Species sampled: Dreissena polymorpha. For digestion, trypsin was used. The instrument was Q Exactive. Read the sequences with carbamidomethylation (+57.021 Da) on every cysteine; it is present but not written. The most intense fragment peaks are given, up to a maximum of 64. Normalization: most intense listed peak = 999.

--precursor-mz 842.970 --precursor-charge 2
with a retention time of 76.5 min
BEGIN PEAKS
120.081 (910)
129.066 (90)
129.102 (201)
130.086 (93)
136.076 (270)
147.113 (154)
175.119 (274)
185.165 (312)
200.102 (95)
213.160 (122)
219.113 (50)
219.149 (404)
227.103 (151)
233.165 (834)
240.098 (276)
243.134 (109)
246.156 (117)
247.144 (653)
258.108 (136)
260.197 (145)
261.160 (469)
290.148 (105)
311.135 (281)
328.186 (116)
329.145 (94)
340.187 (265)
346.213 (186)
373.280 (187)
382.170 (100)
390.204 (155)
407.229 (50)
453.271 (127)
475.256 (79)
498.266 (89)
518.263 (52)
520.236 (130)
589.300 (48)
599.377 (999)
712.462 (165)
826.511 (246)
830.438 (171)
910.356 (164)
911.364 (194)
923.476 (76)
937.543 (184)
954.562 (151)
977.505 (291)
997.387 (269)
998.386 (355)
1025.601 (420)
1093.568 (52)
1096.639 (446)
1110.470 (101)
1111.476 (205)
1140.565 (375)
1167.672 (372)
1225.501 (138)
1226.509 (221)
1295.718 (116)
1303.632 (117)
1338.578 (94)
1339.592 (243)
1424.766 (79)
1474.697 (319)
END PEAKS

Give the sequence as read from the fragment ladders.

The precursor at m/z 842.970, charge 2+, has a neutral mass of 1683.925 Da.

For the y series, read from the C-terminus and start from water plus a proton (19.018):
y1 147.113: +128.095 = K
y2 260.197: +113.084 = L/I
y3 373.280: +113.083 = L/I
y5 599.377: +226.097 = a gap, perhaps E + P
y6 712.462: +113.085 = L/I
y7 826.511: +114.049 = N
y8 954.562: +128.051 = Q
y9 1025.601: +71.039 = A
y10 1096.639: +71.038 = A
y11 1167.672: +71.033 = A
y12 1295.718: +128.046 = Q
y13 1424.766: +129.048 = E
From the final y ion to the whole peptide (MH+): 260.17 = a gap, perhaps F + L/I

The b-ion series, read from the N-terminus, with a start of 1.007 (one proton):
b2 261.160: +260.153 = a gap, perhaps F + L/I
b3 390.204: +129.044 = E
b4 518.263: +128.059 = Q
b5 589.300: +71.037 = A

Combined: [260.153]EQAAAQNL[226.097]LLK. These steps give only the mass of each gap. Mass does not tell L from I, so L stands for either.

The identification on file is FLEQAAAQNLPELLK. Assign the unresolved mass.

260.153 = FL (calculated 260.152)
226.097 = PE (calculated 226.095)
The peptide's calculated mass is 1683.920 Da.

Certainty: 99%
Interpreted peaks: {"y5+": 599.377, "immonium F": 120.081, "a2+": 233.165, "b2+": 261.160, "y10+": 1096.639, "y9+": 1025.601, "y11+": 1167.672, "int(EQA-H2O)": 311.135, "int(EQ-H2O)": 240.098, "int(LPE)": 340.187, "y7+": 826.511, "y1-H2O+": 129.102, "y3+": 373.280, "y8-NH3+": 937.543, "y6+": 712.462, "b3+": 390.204, "y1+": 147.113, "int(PE)": 227.103, "y8+": 954.562, "y2+": 260.197, "int(EQ)": 258.108, "int(LPEL)": 453.271, "y12+": 1295.718, "int(LE)": 243.134, "int(QA)": 200.102, "int(EQA)": 329.145, "y1-NH3+": 130.086, "y13+": 1424.766, "b4+": 518.263, "b5+": 589.300}
Apparently also in the isolation window: VIGNYYFNEVLEAR (2+), giving y1+ 175.119, b2+ 213.160, y2+ 246.156, y7+ 830.438, y8+ 977.505, y9+ 1140.565, y10+ 1303.632, y12+ 1474.697